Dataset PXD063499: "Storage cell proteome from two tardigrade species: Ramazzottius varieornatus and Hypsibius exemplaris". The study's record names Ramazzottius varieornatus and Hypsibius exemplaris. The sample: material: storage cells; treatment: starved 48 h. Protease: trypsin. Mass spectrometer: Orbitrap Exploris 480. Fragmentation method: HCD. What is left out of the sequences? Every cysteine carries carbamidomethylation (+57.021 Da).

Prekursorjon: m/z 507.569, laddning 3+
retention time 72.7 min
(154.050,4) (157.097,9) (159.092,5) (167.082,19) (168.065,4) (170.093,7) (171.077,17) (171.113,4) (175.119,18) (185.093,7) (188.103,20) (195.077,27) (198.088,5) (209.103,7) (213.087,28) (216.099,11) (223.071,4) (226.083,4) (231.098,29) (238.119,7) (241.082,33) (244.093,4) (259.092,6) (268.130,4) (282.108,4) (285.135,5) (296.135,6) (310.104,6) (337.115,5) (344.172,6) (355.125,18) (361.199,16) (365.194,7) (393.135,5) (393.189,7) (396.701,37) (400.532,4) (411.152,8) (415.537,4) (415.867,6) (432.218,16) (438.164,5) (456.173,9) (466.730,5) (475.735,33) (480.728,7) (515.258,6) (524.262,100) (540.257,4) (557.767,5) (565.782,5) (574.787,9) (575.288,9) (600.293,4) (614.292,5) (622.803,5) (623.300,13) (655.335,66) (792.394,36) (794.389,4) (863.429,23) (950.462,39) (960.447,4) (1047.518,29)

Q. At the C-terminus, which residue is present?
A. R, arginine.

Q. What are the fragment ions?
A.
175.119 → y1+ +R
361.199 → y2+ +W
655.335 → y4+ +FF
792.394 → y5+ +H
396.701 → y5++
863.429 → y6+ +A
432.218 → y6++
950.462 → y7+ +S
475.735 → y7++
1047.518 → y8+ +P
524.262 → y8++
574.787 → y9++ +T
259.092 → b2+ +EE
344.172 → y2-NH3+
466.730 → y7-H2O++
515.258 → y8-H2O++
565.782 → y9-H2O++
622.803 → y10-H2O++
623.300 → y10-NH3++
241.082 → b2-H2O+
355.125 → b3-H2O+
456.173 → b4-H2O+
231.098 → a2+
157.097 → internal PS-CO
167.082 → internal PS-H2O
185.093 → internal PS
188.103 → internal NT-CO
198.088 → internal NT-H2O
209.103 → internal AH
216.099 → internal NT
226.083 → internal EN-H2O
244.093 → internal EN
285.135 → internal HF
296.135 → internal SAH
393.189 → internal PSAH
540.257 → internal PSAHF
159.092 → imm(W)
575.288 → y9++ isotope

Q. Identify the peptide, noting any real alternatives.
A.
  EENTPSAHFFWR (0.99)

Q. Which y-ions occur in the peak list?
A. y1, y2, y4, y5, y6, y7, y8 and y9.